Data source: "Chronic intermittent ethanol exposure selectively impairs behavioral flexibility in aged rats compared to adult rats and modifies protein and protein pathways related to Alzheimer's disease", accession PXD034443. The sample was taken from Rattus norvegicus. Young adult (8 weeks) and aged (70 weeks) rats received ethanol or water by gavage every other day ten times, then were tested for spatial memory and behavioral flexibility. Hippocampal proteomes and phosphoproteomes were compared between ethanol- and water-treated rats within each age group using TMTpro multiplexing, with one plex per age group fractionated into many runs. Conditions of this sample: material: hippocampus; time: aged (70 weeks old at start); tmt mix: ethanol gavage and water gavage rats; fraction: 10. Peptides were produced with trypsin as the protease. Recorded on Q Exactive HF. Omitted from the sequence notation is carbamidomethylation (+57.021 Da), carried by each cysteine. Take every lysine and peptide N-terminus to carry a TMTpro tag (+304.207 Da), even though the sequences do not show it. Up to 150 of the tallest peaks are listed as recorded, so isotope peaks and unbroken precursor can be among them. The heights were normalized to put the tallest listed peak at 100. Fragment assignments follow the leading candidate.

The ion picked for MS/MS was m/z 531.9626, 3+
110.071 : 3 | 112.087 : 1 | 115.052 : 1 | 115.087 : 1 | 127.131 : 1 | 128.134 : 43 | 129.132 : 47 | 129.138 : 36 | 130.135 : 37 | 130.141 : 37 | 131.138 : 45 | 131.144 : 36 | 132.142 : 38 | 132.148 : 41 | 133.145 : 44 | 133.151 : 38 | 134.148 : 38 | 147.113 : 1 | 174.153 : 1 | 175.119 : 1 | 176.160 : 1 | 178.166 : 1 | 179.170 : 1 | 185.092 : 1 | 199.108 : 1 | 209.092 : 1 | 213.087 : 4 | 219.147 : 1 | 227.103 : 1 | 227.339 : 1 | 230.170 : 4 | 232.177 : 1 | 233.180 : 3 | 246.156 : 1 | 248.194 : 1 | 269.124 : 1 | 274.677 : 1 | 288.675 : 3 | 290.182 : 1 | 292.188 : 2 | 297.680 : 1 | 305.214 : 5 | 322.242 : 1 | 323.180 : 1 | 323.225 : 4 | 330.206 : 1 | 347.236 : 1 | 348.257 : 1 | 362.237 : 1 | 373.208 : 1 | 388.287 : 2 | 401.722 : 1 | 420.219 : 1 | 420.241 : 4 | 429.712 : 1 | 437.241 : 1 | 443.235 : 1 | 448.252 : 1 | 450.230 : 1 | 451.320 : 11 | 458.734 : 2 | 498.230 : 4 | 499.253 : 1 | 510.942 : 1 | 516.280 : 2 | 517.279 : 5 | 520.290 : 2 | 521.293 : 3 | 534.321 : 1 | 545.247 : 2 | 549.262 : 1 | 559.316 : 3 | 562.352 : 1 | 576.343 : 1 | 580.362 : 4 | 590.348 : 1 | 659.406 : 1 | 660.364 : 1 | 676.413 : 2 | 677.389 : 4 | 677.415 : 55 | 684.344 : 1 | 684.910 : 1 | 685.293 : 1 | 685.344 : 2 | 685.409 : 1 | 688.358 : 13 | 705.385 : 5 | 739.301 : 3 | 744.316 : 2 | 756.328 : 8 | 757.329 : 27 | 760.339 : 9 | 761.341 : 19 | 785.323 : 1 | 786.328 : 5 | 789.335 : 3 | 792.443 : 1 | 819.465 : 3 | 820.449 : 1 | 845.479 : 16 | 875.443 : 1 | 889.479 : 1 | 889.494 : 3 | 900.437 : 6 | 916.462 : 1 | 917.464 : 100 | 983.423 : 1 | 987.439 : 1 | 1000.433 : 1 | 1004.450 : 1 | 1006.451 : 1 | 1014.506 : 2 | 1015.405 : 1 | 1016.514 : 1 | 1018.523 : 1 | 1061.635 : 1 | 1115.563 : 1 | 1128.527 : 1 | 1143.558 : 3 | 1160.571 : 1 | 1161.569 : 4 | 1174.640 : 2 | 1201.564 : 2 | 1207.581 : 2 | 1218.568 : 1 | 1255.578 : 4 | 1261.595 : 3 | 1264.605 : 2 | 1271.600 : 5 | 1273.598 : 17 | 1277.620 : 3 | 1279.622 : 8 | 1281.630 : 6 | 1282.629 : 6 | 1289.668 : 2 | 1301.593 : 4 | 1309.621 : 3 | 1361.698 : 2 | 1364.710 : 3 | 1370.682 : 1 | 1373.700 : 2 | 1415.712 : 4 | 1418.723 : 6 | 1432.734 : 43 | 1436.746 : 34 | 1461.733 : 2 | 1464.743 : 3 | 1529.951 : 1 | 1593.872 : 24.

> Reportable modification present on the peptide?
No modification to report.

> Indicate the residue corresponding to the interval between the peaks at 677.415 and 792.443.
They sit 115.028 apart, and that matches aspartate (D) (residue mass 115.027).

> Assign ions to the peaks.
451.320 (y1); 580.362 (y2); 677.415 (y3); 792.443 (y4); 889.494 (y5); 1174.640 (y7); 420.241 (b1); 576.343 (b2); 288.675 (b2²⁺); 705.385 (b3); 401.722 (b4²⁺); 917.464 (b5); 1143.558 (b7); 562.352 (y2-H2O); 659.406 (y3-H2O); 330.206 (y3-H2O²⁺); 559.316 (b2-NH3); 688.358 (b3-NH3); 900.437 (b5-NH3); 450.230 (b5-H2O²⁺); 499.253 (b6-NH3²⁺); 677.389 (a3); 1115.563 (a7); 1593.872 (p); 498.230 (REPD internal); 112.087 (immonium R-NH3); 305.214 (cleaved tag); 127.131 (reporter ion); 128.134 (reporter ion); 129.132 (reporter ion); 129.138 (reporter ion); 130.135 (reporter ion); 130.141 (reporter ion); 131.138 (reporter ion); 131.144 (reporter ion); 132.142 (reporter ion); 132.148 (reporter ion); 133.145 (reporter ion); 133.151 (reporter ion); 134.148 (reporter ion)

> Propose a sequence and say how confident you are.
DREPDPEK (prob. 0.99)

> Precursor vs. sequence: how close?
Theoretical m/z = 531.9625, thus error = +0.3 ppm.

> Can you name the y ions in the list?
y1, y2, y3, y4, y5 and y7.

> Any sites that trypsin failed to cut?
1, C-terminal to R2.

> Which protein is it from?
Synaptotagmin-13 (Syt13, Q925B5), residues 43 to 50.